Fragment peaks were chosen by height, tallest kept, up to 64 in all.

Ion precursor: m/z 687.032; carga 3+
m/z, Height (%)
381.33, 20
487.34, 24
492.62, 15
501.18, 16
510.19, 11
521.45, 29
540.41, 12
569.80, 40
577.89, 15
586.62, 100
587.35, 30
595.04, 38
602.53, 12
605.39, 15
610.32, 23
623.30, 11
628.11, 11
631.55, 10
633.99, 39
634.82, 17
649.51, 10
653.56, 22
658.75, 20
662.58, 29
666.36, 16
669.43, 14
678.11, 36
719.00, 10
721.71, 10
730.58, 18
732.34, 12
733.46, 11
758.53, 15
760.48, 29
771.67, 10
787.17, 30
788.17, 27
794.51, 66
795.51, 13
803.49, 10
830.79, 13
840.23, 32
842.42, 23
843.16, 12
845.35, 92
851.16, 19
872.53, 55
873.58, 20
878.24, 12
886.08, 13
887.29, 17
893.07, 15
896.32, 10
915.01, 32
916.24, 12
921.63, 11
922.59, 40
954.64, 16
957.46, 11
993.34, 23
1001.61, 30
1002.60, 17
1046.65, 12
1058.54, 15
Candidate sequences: {"TEKQLETIDQLHLEYAK": 0.99}
Modifications: none | Elemental formula: C91H147N23O31 | Calculated monoisotopic mass: 2058.0633 Da | Share of listed intensity explained: 22% | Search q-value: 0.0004 | From protein: Actinin alpha 4 (ACTN4, A0A8C0N6D7) | Location: 519-535 | Order not fixed by the main ion series: T1-E2, E6-D9, Q10-L11, A16-K17
Peaks accounted for:
381.33 → y3
487.34 → b4
510.19 → y4
605.39 → y5-H2O
623.30 → y5
719.00 → b12²⁺
730.58 → y12²⁺
760.48 → y6
787.17 → y13²⁺
840.23 → b14²⁺
851.16 → y14²⁺
915.01 → y15²⁺
921.63 → b15²⁺
1001.61 → y8
1002.60 → y8 M+1
1058.54 → b9

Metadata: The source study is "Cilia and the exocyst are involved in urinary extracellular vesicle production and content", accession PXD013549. Origin (species): Canis lupus familiaris. Recorded for this sample: strain: MDCK; material: extracellular vesicles from conditioned medium; medium: MEM with 5% exosome-depleted FBS; extract: ultracentrifugation pellet, tryptic digest. The digestion used trypsin. Spectra from LTQ Orbitrap Elite. MS2 resolution: low (0.5 m/z tolerance).